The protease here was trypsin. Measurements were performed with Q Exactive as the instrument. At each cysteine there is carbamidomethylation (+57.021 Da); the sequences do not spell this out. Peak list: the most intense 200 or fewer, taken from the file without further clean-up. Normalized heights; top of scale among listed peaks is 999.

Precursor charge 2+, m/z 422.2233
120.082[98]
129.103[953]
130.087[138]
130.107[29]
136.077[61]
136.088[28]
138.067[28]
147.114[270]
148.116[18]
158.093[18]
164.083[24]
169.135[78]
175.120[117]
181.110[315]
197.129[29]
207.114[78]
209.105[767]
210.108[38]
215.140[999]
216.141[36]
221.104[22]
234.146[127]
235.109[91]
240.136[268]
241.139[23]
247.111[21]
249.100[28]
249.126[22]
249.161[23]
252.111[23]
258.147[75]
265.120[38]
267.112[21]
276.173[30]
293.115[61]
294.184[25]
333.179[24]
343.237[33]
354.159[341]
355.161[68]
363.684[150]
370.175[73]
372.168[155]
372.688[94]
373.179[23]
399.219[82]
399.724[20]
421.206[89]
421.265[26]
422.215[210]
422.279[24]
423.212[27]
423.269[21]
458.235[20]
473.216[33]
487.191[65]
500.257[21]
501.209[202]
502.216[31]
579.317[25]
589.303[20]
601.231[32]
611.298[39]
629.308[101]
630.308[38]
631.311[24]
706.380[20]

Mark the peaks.
215.14: y2+
209.11: b2+
354.16: b3-H2O+
181.11: a2+
240.14: int EK-H2O
501.21: b4+
372.17: b3+
363.68: b6++
629.31: b5+
235.11: int AY
207.11: int AY-CO
258.15: int EK
355.16: b3-H2O+ isotope
136.08: Imm-Y
293.12: int YE
611.30: b5-H2O+
265.12: int YE-CO
630.31: b5+ isotope
210.11: b2+ isotope
216.14: y2+ isotope
473.22: a4+
343.24: y3+
502.22: b4+ isotope
197.13: y2-H2O+
631.31: b5+ 2nd isotope
241.14: int EK-H2O isotope
706.38: y6+

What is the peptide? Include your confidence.
1. HAYEKPV - confident, 99%

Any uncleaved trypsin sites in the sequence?
None were missed.

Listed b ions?
b2, b3, b4, b5 and b6.

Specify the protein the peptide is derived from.
Ubiquitin C-terminal hydrolase 12 (UBP12, Q9FPT1), residues 1106 to 1112; the same sequence is also encoded elsewhere (other genes: 7).

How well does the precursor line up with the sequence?
Error +4.0 ppm vs. calculated m/z 422.2216.